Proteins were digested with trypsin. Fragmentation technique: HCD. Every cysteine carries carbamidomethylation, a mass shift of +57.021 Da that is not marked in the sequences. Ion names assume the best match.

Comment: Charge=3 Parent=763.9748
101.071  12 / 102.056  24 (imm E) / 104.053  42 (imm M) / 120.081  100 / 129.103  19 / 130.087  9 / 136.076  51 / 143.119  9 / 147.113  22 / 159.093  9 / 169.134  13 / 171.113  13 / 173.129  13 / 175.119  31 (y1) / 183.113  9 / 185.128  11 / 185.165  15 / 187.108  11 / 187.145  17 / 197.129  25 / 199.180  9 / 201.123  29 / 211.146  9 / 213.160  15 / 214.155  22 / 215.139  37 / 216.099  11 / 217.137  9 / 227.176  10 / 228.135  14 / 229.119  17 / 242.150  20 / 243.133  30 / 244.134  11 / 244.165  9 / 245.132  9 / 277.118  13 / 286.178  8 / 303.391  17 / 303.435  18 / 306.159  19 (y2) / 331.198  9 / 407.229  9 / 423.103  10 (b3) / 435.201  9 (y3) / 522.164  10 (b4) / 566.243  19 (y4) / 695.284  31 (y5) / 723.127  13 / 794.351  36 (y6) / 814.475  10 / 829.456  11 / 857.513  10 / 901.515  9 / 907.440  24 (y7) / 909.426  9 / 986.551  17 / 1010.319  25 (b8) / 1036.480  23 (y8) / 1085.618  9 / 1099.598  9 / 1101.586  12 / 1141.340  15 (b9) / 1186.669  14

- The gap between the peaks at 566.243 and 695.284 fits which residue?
  The residue mass of glutamate (E) is 129.043, which matches the gap of 129.041.

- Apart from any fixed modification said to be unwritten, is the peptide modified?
  The answer is yes: oxidation on M3.

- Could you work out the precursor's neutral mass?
  The calculation (m/z − 1.00728) × 3 returns 2288.903 Da.

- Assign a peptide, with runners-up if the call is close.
  CDM[+15.9949]VDDEEMLELVEMEMR (98%)

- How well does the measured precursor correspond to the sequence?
  Against the calculated m/z of 763.9733, the error is +2.0 ppm.